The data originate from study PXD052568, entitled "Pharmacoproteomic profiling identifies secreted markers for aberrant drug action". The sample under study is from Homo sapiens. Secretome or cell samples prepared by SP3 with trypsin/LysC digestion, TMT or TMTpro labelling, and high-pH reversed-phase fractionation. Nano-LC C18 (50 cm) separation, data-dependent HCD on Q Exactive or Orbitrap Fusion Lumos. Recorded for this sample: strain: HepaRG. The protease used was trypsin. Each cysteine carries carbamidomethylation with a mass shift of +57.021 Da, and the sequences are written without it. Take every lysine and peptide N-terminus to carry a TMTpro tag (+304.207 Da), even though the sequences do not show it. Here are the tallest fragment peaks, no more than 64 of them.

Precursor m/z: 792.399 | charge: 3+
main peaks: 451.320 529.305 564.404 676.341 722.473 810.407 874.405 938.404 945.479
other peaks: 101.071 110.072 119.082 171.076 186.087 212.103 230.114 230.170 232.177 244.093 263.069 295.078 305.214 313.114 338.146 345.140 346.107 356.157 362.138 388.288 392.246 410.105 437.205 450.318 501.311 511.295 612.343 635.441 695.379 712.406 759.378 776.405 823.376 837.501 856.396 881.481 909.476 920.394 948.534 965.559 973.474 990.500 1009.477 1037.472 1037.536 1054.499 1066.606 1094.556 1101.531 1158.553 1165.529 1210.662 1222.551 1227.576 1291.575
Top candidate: SHM[Oxidation]M[Oxidation]DVQGSTQDSAIK
Conf.: 0.99
Close rivals: none
Mods: oxidation on M3 and oxidation on M4 | Chemical formula: C85[13C]14H165N23[15N]4O35S2 | Share of listed intensity explained: 81% | Observed mass: 2374.175 Da | Order taken from the database: none
Assigned peaks:
101.07  imm. Q
110.07  imm. H
186.09  internal QG
212.10  internal TQ-H2O
230.11  internal TQ
244.09  internal QD
263.07  internal M[Oxidation]D
295.08  internal M[Oxidation]M[Oxidation]
305.21  whole tag
345.14  internal TQD
362.14  internal M[Oxidation]DV
392.25  b1
410.11  internal M[Oxidation]M[Oxidation]D
451.32  y1
501.31  a2
511.30  b2-H2O
529.31  b2
564.40  y2
612.34  b3-CH4SO
635.44  y3
676.34  b3
722.47  y4
759.38  b4-CH4SO
823.38  b4
837.50  y5
874.41  b5-CH4SO
920.39  b5-H2O
938.40  b5
948.53  y6-NH3
965.56  y6
973.47  b6-CH4SO
1009.48  a6
1037.47  b6
1066.61  y7
1101.53  b7-CH4SO
1158.55  b8-CH4SO
1165.53  b7
1210.66  y9
1222.55  b8
1291.58  b9-H2O